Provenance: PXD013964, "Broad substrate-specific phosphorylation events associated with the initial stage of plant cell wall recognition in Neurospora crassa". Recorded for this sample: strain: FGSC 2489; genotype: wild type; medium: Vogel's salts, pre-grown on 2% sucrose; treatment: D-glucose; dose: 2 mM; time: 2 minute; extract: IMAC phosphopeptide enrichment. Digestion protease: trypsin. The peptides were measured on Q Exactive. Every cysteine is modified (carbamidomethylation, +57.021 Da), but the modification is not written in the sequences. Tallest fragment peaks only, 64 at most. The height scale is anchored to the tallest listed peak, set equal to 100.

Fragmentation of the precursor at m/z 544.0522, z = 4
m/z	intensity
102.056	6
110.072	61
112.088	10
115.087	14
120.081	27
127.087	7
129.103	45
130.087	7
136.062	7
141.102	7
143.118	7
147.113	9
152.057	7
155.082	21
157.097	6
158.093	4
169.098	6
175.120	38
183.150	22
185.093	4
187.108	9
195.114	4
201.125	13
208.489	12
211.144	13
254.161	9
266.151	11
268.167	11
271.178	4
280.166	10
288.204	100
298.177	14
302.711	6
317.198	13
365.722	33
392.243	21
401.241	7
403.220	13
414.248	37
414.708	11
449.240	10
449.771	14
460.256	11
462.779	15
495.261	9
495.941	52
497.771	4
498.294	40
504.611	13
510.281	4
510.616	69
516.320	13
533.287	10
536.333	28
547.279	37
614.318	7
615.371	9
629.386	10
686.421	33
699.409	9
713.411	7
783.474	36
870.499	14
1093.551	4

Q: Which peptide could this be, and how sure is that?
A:
  RPKAT[Phospho]PPPPAPLSPGLIDLR, high

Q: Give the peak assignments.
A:
175.12  y1
288.20  y2
516.32  y4
629.39  y5
686.42  y6
783.47  y7
392.24  y7²⁺
870.50  y8
254.16  b2
414.71  b7²⁺
1093.55  b10
547.28  b10²⁺
158.09  y1-NH3
271.18  y2-NH3
498.29  y4-H2O
713.41  y14-NH3²⁺
536.33  b5-H3PO4
317.20  b6-H3PO4²⁺
365.72  b7-H3PO4²⁺
414.25  b8-H3PO4²⁺
462.78  b9-H3PO4²⁺
127.09  int(PG-CO)
141.10  int(PA-CO)
155.08  int(PG)
157.10  int(SP-CO)
169.10  int(PA)
183.15  int(PL-CO)
185.09  int(SP)
195.11  int(PP)
201.13  int(LS)
211.14  int(PL)
266.15  int(PPA)
268.17  int(PGL)
280.17  int(PLS-H2O)
298.18  int(PLS)
460.26  int(PPPPA)
112.09  imm(R-NH3)

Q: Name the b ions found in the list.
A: b2, b7 and b10.

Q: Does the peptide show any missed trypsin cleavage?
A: 1, namely after K3.